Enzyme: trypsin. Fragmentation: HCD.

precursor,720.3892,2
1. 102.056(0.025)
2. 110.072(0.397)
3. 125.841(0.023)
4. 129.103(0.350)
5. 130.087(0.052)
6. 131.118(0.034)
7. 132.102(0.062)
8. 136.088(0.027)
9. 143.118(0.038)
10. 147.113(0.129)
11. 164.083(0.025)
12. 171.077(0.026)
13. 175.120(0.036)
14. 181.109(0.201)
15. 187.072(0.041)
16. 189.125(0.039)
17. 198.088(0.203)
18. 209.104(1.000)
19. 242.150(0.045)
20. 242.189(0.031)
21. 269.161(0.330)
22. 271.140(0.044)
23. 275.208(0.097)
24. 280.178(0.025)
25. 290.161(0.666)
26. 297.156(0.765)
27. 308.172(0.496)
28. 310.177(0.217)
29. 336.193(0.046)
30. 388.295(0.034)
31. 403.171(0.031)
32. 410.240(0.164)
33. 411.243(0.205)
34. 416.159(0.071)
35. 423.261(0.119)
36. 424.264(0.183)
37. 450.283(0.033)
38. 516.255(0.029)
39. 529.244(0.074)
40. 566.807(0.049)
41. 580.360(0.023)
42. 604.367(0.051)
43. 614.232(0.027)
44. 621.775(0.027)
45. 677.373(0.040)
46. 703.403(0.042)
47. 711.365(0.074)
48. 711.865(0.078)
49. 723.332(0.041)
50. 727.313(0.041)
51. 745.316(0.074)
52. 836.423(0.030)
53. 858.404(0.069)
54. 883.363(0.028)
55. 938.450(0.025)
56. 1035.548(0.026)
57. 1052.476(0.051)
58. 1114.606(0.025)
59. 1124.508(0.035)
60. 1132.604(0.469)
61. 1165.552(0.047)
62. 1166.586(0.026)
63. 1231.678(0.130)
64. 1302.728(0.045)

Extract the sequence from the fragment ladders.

Converting the precursor at m/z 720.3892 (2+) to neutral mass gives 1438.764 Da.

y series, C-terminal residue first, counted from water plus a proton (19.018):
y1 147.113: +128.095 = K
y2 275.208: +128.095 = K
y3 388.295: +113.087 = L/I
y5 604.367: +216.072 = a gap that may be D + T, or E + S (this step gives no order)
y ion 1035.548: +431.181 = a gap of unknown composition
y ion 1132.604: +97.056 = P
y ion 1231.678: +99.074 = V
y ion 1302.728: +71.050 = A
From: last y ion; to: whole peptide (MH+); difference: 137.04 = H

b ladder as read from the N-terminus, with a proton (1.007) as the base:
b2 209.104: +208.097 = a gap that may be A + H (this step gives no order)
b3 308.172: +99.068 = V
b ion 723.332: +415.160 = a gap of unknown composition
b ion 836.423: +113.091 = L/I

From b 723.332, y 1035.548 and the neutral mass: 318.10 = a gap of unknown composition

These singly charged ions give only part of the sequence: HAVP<gap 318.10>L<gap 216.072>LKK. L stands for leucine or isoleucine, which have the same mass.

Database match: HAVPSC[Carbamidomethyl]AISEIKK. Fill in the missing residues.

SC[Carbamidomethyl]A accounts for the 318.10 gap (calc. 318.100).
SE accounts for the 216.072 gap (calc. 216.075).
The peptide's calculated mass is 1438.760 Da.

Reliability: confident
Annotation: [(209.104, "b2"), (290.161, "b3-H2O"), (308.172, "b3"), (1132.604, "y10"), (110.072, "imm H"), (129.103, "y1-H2O"), (181.109, "a2"), (1231.678, "y11"), (147.113, "y1"), (275.208, "y2"), (711.865, "precursor-NH3^2+"), (529.244, "int. PSC[Carbamidomethyl]AI"), (416.159, "int. PSC[Carbamidomethyl]A"), (130.087, "y1-NH3"), (604.367, "y5"), (1052.476, "b10"), (566.807, "y10^2+"), (1165.552, "b11"), (1302.728, "y12"), (723.332, "b7"), (388.295, "y3"), (242.189, "int. IK"), (836.423, "b8"), (1035.548, "y9"), (102.056, "imm E"), (1114.606, "y10-H2O"), (280.178, "a3")]